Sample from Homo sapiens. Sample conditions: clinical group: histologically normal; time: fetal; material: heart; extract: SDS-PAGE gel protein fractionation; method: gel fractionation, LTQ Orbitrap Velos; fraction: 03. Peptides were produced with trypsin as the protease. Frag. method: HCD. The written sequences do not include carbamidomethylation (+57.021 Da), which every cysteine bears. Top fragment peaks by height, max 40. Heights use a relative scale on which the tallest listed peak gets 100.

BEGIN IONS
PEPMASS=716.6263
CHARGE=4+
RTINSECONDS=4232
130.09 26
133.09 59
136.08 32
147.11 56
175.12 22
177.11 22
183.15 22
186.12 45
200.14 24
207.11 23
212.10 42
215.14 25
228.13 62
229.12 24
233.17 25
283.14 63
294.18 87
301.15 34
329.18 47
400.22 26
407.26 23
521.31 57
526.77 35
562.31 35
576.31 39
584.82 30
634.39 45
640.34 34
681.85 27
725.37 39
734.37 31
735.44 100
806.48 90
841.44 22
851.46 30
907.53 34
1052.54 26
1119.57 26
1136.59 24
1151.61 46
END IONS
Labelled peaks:
m/z 147.11: y1
m/z 294.18: y2
m/z 407.26: y3
m/z 521.31: y4
m/z 634.39: y5
m/z 735.44: y6
m/z 806.48: y7
m/z 907.53: y8
m/z 1136.59: y10
m/z 301.15: b3
m/z 841.44: b8
m/z 1052.54: b10
m/z 526.77: b10++
m/z 1151.61: b11
m/z 576.31: b11++
m/z 640.34: b12++
m/z 734.37: b14++
m/z 130.09: y1-NH3
m/z 1119.57: y10-NH3
m/z 283.14: b3-H2O
m/z 681.85: b13-H2O++
m/z 725.37: b14-H2O++
m/z 186.12: internal GK
m/z 200.14: internal VQ-CO
m/z 212.10: internal PN
m/z 215.14: internal TL
m/z 228.13: internal VQ
m/z 229.12: internal LD
m/z 329.18: internal VQT
m/z 400.22: internal ATLN
Interpretation: DGKPLKDSPNVQTSFLDNTATLNIFK
Certainty: very high, 99%
Not ruled out: n/a
Taxon: Homo sapiens
Measured neutral mass: 2862.476 Da
Order not shown by the fragments: D1-K3, P4-S8, P9-N10, T13-S14, F15-L16, D17-N18